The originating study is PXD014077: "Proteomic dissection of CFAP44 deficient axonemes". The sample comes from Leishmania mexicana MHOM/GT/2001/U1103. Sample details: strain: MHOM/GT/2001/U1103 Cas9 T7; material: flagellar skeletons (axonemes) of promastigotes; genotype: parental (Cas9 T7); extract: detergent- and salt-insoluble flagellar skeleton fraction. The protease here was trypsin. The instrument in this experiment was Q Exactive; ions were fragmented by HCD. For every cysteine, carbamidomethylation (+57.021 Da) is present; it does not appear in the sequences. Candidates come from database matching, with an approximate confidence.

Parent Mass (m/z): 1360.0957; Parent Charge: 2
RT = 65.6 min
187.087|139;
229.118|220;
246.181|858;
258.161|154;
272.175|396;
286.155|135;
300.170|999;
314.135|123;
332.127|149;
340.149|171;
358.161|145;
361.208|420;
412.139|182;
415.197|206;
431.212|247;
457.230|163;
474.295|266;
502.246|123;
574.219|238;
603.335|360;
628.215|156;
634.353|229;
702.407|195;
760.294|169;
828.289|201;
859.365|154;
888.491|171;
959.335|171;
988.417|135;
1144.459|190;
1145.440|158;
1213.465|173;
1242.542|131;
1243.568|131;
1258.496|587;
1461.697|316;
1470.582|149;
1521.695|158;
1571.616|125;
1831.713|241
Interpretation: LWMAESECHNPDTMEWVEIDVK
Confidence: very high
Close rivals: nothing close
Modified residues: only the fixed ones; Elemental formula: C118H175N29O39S3; Calculated monoisotopic mass: 2718.1764 Da; Precursor error: +0.2 ppm; Bond coverage: 13 of 21; Protein match: Uncharacterized protein (LMXM_22_0730, E9AVQ7); Location: 199-220; Taxon: Leishmania mexicana
Annotation: y2 = 246.18 | y3 = 361.21 | y4 = 474.30 | y5 = 603.34 | y6 = 702.41 | y7 = 888.49 | y12 = 1461.70 | b2 = 300.17 | b3 = 431.21 | b4 = 502.25 | b9 = 1144.46 | b10 = 1258.50 | b12 = 1470.58 | b13 = 1571.62 | b15 = 1831.71 | a2 = 272.18 | internal-VE = 229.12 | internal-WV-CO = 258.16 | internal-WV = 286.16 | internal-PDT = 314.14 | internal-MAE = 332.13 | internal-EID-H2O = 340.15 | internal-EID = 358.16 | internal-CHN = 412.14 | internal-EWV = 415.20 | internal-VEID = 457.23 | internal-PDTME = 574.22 | internal-PDTMEW = 760.29